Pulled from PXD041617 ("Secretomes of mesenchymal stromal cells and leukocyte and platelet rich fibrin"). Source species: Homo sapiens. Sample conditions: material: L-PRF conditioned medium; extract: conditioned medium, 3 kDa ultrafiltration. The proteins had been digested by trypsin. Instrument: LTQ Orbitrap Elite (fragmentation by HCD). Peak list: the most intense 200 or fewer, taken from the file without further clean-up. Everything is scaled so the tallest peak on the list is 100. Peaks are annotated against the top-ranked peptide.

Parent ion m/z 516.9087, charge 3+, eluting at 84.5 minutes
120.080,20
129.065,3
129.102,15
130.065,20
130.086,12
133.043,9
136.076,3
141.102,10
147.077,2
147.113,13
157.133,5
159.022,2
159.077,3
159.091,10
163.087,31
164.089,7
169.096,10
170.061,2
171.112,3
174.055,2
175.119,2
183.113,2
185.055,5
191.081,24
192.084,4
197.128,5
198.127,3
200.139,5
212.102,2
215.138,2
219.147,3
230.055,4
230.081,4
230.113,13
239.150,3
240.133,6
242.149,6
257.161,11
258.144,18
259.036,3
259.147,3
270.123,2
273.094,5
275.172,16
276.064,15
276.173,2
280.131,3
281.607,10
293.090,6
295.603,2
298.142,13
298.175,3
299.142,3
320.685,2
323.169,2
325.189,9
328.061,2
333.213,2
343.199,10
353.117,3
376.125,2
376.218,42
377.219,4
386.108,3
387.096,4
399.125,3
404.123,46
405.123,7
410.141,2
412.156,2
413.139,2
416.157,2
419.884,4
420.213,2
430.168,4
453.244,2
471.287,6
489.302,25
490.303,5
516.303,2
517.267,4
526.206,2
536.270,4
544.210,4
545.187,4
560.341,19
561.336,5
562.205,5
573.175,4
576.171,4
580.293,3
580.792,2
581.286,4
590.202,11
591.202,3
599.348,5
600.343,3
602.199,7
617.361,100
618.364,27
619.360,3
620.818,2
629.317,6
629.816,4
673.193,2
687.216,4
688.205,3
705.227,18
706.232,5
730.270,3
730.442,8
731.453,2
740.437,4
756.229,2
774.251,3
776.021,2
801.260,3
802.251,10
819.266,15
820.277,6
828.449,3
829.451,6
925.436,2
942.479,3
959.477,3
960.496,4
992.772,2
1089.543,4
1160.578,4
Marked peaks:
- internal GA, 129.065
- y1-H2O, 129.102
- y1-NH3, 130.086
- a1, 133.043
- y1, 147.113
- imm. W, 159.091
- internal LG, 171.112
- internal LT-H2O, 197.128
- internal TQ-H2O, 212.102
- internal LT, 215.138
- internal TQ, 230.113
- internal LGA, 242.149
- y2-H2O, 257.161
- y2-NH3, 258.144
- y2-NH3 iso1, 259.147
- y2, 275.172
- b2, 276.064
- y2 iso1, 276.173
- internal LTQ-H2O, 325.189
- internal LTQ, 343.199
- a3, 376.125
- y3, 376.218
- y3 iso1, 377.219
- b3-H2O, 386.108
- b3-NH3, 387.096
- b3, 404.123
- b3 iso1, 405.123
- internal WDN, 416.157
- internal DQW, 430.168
- y4-H2O, 471.287
- y4, 489.302
- y4 iso1, 490.303
- y5, 560.341
- a4, 562.205
- b4-NH3, 573.175
- b4, 590.202
- b4 iso1, 591.202
- y6-H2O, 599.348
- y6, 617.361
- y6 iso1, 618.364
- b5-H2O, 687.216
- b5-NH3, 688.205
- b5, 705.227
- b5 iso1, 706.232
- y7, 730.442
- b6-H2O, 801.260
- b6-NH3, 802.251
- b6, 819.266
- y9-NH3, 942.479
Sequence: C(+57.02)DQWDNLGALTQK (99%)
Elemental formula: C65H101N19O23S
Calculated mass: 1547.7038 Da
Precursor mass error: +0.3 ppm
Share of listed intensity explained: 60%
Neutral mass: 1547.704 Da
Peptide ends: one end was not made by the enzyme